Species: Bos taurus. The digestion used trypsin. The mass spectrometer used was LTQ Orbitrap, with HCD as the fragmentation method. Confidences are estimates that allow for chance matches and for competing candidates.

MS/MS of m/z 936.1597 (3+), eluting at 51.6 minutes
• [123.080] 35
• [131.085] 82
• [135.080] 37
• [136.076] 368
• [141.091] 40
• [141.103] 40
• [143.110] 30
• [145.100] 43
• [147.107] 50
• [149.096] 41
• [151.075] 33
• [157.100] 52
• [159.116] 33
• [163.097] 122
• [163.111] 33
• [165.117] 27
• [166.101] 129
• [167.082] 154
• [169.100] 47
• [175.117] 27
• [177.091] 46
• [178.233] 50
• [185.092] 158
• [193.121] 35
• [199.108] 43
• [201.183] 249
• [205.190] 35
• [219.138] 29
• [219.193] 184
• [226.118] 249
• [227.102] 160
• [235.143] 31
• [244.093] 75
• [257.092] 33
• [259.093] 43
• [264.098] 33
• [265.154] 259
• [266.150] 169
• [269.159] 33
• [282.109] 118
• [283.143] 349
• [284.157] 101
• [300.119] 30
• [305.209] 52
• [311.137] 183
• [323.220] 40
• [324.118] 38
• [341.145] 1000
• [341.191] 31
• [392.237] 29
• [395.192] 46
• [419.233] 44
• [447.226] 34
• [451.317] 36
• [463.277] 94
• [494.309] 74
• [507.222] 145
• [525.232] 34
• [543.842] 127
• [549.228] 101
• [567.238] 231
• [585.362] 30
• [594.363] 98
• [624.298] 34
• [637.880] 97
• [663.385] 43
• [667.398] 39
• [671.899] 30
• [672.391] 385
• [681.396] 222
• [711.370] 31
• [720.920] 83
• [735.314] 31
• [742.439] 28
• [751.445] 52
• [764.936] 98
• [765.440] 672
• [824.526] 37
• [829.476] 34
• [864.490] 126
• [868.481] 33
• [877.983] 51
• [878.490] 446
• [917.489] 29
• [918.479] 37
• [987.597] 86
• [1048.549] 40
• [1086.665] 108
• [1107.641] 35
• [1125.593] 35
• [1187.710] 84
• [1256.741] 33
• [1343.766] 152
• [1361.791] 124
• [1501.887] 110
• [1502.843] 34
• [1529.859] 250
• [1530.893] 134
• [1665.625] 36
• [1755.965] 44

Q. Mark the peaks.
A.
ion	m/z
y(2)	265.154
y(6)	711.370
b(1)	392.237
b(3)	987.597
b(3)(2+)	494.309
b(4)	1086.665
b(4)(2+)	543.842
b(5)	1187.710
b(5)(2+)	594.363
b(6)(2+)	637.880
b(7)	1361.791
b(7)(2+)	681.396
b(9)	1529.859
b(9)(2+)	765.440
b(11)	1755.965
b(11)(2+)	878.490
b(14)(2+)	1048.549
b(5)-H2O(2+)	585.362
b(6)-H2O	1256.741
b(7)-H2O	1343.766
b(7)-H2O(2+)	672.391
b(8)-H2O(2+)	720.920
a(9)	1501.887
int(PAP)	266.150
int(DPS-H2O)	282.109
int(PSV)	284.157
int(DPS)	300.119
int(PQD)	341.145
int(PAPE)	395.192
int(PQDPS)	525.232
int(PEPQD)	567.238
int(PQDPSV)	624.298
imm Y	136.076
cleaved tag	305.209

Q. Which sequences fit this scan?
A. [iTRAQ8plex]-SK[iTRAQ8plex]YVTSSPAPEPQDPSVYFV (prob. 99%)

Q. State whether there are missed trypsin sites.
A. 1; cleavage was missed after K2.

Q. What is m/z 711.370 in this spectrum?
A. At m/z 711.370 the ion is y(6), which denotes the last 6 residues (PSVYFV), charge 1+.

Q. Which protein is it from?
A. Ig-like domain-containing protein (G5E5T5), residues 430 to 449; the same sequence is also encoded elsewhere (other genes: 3).

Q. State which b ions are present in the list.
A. b1, b3, b4, b5, b6, b7, b9, b11 and b14.